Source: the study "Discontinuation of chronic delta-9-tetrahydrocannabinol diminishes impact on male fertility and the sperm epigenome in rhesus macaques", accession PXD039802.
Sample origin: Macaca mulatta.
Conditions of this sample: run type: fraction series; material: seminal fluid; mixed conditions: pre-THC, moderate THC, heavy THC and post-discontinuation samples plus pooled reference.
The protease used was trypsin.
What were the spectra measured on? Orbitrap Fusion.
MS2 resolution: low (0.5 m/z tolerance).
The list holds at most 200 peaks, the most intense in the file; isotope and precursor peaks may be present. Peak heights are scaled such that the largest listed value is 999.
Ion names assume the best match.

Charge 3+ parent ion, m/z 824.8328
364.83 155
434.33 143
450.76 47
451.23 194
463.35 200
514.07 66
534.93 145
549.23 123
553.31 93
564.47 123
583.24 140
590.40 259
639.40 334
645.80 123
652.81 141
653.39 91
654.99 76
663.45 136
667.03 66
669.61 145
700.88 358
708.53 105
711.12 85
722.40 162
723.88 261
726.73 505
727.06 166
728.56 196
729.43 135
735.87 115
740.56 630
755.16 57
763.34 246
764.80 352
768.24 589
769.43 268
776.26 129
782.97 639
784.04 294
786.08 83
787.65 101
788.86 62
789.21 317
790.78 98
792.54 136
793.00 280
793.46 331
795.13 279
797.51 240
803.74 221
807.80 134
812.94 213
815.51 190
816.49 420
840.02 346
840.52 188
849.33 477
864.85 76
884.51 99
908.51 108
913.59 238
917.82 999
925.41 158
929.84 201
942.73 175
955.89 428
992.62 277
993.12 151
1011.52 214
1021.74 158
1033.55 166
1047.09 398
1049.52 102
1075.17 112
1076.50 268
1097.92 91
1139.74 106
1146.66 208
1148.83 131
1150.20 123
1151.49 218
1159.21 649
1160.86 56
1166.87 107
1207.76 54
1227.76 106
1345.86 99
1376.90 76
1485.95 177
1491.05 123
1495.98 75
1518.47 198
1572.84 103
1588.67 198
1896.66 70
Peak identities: 451.23 = y1 +K(tmtpro); 564.47 = y2 +L; 793.46 = y4 +QT; 908.51 = y5 +D; 1021.74 = y6 +I; 1376.90 = y9 +AHF; 1572.84 = y11 +PV; 450.76 = b2++ +(tmtpro)-K(tmtpro)Y; 652.81 = b6++; 726.73 = b7++ +F; 782.97 = b8++ +I; 840.52 = b9++ +D; 1011.52 = b12++ +QTL; 434.33 = y1-NH3; 1139.74 = a5
Likeliest peptide: (tmtpro)-K(tmtpro)YPVAHFIDQTLK(tmtpro) (probable, 90%)
Formula: C98[13C]21H189N21[15N]6O28
Precursor mass error: +1.8 ppm
Bonds covered: 8 of 12
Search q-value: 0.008
Observed mass: 2471.477 Da